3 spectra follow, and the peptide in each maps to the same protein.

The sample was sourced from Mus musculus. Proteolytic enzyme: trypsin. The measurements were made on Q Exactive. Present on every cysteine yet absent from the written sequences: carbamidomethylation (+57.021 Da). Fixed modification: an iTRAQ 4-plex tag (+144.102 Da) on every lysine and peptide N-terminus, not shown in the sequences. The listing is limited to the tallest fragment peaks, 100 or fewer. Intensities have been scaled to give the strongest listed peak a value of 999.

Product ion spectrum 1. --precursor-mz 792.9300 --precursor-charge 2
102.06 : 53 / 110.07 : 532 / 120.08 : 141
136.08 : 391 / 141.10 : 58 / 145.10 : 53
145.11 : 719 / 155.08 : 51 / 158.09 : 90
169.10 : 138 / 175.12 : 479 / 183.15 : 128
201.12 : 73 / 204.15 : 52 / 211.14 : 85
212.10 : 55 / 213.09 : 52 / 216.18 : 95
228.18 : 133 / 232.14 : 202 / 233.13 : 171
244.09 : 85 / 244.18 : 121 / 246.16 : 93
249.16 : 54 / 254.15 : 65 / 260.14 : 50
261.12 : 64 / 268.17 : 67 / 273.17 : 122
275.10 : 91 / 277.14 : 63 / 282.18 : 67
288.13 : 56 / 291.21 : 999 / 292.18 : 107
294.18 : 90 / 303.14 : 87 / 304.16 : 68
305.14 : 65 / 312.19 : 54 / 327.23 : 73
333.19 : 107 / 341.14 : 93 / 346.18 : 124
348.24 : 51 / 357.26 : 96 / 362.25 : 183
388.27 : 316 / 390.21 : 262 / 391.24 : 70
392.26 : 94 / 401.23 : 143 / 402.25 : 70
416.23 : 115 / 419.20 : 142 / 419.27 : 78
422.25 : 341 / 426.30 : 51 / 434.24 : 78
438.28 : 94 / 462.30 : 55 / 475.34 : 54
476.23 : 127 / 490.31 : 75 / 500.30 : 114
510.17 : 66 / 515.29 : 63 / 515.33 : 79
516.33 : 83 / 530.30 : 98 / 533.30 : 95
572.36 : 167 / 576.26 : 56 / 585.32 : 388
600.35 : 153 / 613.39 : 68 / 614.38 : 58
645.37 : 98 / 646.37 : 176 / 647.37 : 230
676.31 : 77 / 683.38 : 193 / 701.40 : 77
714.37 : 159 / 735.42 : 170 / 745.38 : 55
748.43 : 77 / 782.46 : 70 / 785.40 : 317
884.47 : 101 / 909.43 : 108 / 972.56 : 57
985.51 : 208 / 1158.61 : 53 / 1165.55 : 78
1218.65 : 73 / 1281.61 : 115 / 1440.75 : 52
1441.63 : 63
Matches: {"STGPITVAEYMK": "99%"}
Assignments: 291.21 -> y1; 422.25 -> y2; 585.32 -> y3; 714.37 -> y4; 785.40 -> y5; 884.47 -> y6; 985.51 -> y7; 232.14 -> b1; 333.19 -> b2; 390.21 -> b3; 600.35 -> b5; 701.40 -> b6; 683.38 -> b6-H2O; 782.46 -> b7-H2O; 204.15 -> a1; 572.36 -> a5; 268.17 -> GPI internal; 294.18 -> PIT-H2O internal; 312.19 -> PIT internal; 102.06 -> E immonium; 136.08 -> Y immonium; 145.11 -> cleaved tag

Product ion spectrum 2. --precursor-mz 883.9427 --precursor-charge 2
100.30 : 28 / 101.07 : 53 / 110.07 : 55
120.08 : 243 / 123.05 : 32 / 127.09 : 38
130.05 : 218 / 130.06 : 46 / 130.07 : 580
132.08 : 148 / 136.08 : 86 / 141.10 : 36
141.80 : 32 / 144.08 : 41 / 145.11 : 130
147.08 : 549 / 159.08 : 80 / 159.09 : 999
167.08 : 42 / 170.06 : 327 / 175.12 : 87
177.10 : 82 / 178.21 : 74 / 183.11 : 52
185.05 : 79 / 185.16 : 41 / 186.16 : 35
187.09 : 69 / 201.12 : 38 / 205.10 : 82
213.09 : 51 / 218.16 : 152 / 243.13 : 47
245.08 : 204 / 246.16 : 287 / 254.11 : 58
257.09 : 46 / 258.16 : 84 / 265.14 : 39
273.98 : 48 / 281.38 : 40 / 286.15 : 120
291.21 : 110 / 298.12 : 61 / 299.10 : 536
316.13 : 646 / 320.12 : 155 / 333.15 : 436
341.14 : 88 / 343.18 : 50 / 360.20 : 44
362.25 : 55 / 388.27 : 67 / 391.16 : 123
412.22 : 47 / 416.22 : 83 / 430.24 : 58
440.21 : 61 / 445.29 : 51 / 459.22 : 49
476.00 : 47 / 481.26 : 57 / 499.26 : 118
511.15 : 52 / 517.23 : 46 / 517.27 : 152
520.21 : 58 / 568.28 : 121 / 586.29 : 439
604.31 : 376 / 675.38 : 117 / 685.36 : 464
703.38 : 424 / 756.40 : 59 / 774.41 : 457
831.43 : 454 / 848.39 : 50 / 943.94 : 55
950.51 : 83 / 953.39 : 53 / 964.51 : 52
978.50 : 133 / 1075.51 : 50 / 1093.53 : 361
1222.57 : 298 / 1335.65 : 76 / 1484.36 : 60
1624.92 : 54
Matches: {"TPSSSVAGFDELVWQ": "99%"}
Assignments: 147.08 -> y1; 333.15 -> y2; 246.16 -> b1; 430.24 -> b3; 517.27 -> b4; 604.31 -> b5; 703.38 -> b6; 774.41 -> b7; 831.43 -> b8; 978.50 -> b9; 1093.53 -> b10; 1222.57 -> b11; 1335.65 -> b12; 130.05 -> y1-NH3; 316.13 -> y2-NH3; 499.26 -> b4-H2O; 586.29 -> b5-H2O; 685.36 -> b6-H2O; 756.40 -> b7-H2O; 1075.51 -> b10-H2O; 218.16 -> a1; 675.38 -> a6; 950.51 -> a9; 177.10 -> GF-CO internal; 205.10 -> GF internal; 243.13 -> EL internal; 245.08 -> DE internal; 258.16 -> VW-CO internal; 286.15 -> VW internal; 320.12 -> GFD internal; 391.16 -> AGFD internal; 101.07 -> Q immonium; 120.08 -> F immonium; 159.09 -> W immonium; 145.11 -> cleaved tag

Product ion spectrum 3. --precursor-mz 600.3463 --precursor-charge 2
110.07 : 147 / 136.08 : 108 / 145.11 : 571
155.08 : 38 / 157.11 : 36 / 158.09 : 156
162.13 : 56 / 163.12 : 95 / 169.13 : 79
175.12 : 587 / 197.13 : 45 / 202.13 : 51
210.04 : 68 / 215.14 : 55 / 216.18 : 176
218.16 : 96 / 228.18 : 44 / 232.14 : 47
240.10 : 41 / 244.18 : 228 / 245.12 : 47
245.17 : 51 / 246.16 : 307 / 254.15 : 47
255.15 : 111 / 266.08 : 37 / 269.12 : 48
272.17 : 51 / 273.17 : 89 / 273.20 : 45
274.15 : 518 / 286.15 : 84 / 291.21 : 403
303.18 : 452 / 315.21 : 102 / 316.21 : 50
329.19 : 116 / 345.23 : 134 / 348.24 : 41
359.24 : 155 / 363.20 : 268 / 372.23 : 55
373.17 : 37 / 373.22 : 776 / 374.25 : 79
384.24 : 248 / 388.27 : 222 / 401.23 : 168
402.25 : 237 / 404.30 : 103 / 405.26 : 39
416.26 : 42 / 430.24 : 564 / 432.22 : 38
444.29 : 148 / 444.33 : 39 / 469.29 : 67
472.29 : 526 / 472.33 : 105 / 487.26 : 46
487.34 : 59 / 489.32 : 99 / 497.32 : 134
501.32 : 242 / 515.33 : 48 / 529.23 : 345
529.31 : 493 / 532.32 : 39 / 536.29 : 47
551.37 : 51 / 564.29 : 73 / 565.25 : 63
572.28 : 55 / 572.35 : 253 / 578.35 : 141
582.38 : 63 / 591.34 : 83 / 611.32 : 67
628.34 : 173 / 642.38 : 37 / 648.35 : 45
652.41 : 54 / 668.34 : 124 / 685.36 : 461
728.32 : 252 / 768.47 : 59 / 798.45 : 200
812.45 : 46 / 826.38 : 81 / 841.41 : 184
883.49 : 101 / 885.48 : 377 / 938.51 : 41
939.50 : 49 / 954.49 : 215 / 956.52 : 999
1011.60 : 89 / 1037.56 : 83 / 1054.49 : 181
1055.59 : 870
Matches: {"VASLGPVEQR": "99%"}
Assignments: 175.12 -> y1; 303.18 -> y2; 432.22 -> y3; 628.34 -> y5; 685.36 -> y6; 798.45 -> y7; 885.48 -> y8; 956.52 -> y9; 244.18 -> b1; 315.21 -> b2; 402.25 -> b3; 515.33 -> b4; 572.35 -> b5; 768.47 -> b7; 157.11 -> y1-H2O; 158.09 -> y1-NH3; 286.15 -> y2-NH3; 611.32 -> y5-NH3; 668.34 -> y6-NH3; 938.51 -> y9-H2O; 939.50 -> y9-NH3; 384.24 -> b3-H2O; 497.32 -> b4-H2O; 216.18 -> a1; 374.25 -> a3; 487.34 -> a4; 591.34 -> prec-H2O(2+); 254.15 -> GPV internal; 145.11 -> cleaved tag

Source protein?
Protein arginine methyltransferase NDUFAF7, mitochondrial (Ndufaf7, Q9CWG8).

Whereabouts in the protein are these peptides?
STGPITVAEYMK (48-59), VASLGPVEQR (343-352), TPSSSVAGFDELVWQ (422-436).

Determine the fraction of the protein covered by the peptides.
37 out of 436 residues (8%).